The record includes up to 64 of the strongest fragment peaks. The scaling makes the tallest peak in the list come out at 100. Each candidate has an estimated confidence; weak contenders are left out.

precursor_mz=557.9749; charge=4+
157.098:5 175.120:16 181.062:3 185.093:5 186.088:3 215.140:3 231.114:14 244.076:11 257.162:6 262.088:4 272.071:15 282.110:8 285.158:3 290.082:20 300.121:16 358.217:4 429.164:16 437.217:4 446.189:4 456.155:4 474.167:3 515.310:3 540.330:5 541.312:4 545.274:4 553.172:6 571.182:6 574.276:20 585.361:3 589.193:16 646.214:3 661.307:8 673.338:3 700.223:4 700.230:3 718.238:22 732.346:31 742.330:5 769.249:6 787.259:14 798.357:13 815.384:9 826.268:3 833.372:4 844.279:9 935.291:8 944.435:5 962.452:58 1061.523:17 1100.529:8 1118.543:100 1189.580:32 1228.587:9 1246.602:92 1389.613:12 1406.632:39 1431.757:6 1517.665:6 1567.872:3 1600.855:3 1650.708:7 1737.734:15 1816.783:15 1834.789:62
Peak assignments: none made
Rank 1: not identified

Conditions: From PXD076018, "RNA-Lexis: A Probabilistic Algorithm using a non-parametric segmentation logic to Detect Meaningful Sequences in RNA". This sample is of Homo sapiens origin. For digestion, trypsin was used. Run on Orbitrap Exploris 480. The peak lists were processed by MaxQuant, which moves fragments of known charge to their 1+ m/z.